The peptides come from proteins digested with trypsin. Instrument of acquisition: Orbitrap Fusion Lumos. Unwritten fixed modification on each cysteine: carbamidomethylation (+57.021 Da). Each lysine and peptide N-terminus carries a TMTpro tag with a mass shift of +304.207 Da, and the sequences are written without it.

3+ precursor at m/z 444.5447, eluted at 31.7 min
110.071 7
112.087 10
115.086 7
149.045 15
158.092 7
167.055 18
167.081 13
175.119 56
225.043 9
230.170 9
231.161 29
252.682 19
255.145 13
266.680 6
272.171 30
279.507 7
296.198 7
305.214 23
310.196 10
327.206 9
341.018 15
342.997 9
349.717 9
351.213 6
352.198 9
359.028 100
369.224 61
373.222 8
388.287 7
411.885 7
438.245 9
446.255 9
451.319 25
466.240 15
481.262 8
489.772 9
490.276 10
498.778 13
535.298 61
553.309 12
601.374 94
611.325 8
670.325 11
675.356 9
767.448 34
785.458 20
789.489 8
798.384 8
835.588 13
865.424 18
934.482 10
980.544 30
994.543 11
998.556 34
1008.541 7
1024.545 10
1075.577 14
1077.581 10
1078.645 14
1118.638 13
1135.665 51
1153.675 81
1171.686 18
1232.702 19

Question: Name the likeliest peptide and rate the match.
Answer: RAS[+79.9663]PS[+79.9663]PPR
Confidence in the match: 99%

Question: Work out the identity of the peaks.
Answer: immonium R-NH3 at 112.087 | y1-NH3 at 158.092 | y1 at 175.119 | b1²⁺ at 231.161 | y2-NH3 at 255.145 | b2²⁺ at 266.680 | y2 at 272.171 | intact tag at 305.214 | b4-H3PO4²⁺ at 349.717 | y3-H2O at 351.213 | y3-NH3 at 352.198 | y3 at 369.224 | precursor-H3PO4³⁺ at 411.885 | y4-H3PO4 at 438.245 | y5-H3PO4 at 535.298 | b3-H3PO4 at 601.374 | b5-H3PO4 at 865.424